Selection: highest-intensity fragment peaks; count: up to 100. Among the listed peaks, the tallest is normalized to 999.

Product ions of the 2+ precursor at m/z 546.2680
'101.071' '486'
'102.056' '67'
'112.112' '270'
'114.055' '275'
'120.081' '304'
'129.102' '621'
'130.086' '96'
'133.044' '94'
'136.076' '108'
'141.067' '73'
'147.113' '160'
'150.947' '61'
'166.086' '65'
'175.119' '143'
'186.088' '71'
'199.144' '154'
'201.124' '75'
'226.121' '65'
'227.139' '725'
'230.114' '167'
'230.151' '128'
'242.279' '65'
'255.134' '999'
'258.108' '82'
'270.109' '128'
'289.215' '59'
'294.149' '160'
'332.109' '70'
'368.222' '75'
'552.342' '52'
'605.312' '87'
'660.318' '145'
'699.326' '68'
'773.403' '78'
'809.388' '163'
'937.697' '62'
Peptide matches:
1. [+26.0157]-IDITDDVM[+15.9949]K, good, 85%
PTMs: an acetaldehyde adduct on the N-terminus and oxidation on M8; Intensity explained: 55%; Bond coverage: 5 of 8; Protein: Hypothetical outer membrane protein (H16_A2046, Q0KA25); Organism: Cupriavidus necator; Observed mass: 1090.521 Da
Fragment matches: 112.112 a1+; 129.102 y1-H2O+; 130.086 y1-NH3+; 147.113 y1+; 227.139 a2+; 230.151 y2-CH4SO+; 255.134 b2+; 294.149 y2+; 332.109 internal-TDD; 368.222 b3+; 660.318 y6-CH4SO+; 699.326 b6+; 773.403 y7-CH4SO+

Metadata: The sample is from Cupriavidus necator H16. Sample details: strain: Re2058/pCB113 (derived from H16); material: promoter pull-down eluate from crude protein extract; medium: mineral salts medium with canola oil and urea; treatment: promoter DNA pull-down. Enzymatic digestion was performed using trypsin. Tandem mass spectra were obtained on Q Exactive HF. Processing: isotope clusters collapsed and converted to charge 1; other peaks left as measured.